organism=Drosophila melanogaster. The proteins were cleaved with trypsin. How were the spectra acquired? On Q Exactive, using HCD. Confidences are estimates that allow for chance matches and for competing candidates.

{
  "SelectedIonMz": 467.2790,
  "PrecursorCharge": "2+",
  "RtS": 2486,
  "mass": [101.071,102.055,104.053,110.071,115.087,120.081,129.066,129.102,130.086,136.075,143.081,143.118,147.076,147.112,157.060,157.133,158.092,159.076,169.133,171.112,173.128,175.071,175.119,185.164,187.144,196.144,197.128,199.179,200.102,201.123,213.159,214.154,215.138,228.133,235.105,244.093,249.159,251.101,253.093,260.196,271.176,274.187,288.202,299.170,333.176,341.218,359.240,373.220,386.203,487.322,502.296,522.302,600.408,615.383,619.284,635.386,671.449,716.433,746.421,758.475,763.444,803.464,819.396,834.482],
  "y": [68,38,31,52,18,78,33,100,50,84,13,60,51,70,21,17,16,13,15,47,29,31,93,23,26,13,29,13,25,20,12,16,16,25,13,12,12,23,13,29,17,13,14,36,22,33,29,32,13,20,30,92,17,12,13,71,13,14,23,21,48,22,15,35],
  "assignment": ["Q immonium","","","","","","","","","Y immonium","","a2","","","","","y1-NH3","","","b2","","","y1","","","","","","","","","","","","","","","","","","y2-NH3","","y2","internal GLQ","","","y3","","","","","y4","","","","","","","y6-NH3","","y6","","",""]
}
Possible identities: {"LGLQYALR": "medium", "VLQAYALR": "very low"}
More than one sequence is compatible with the scan.
Observed mass: 932.543 Da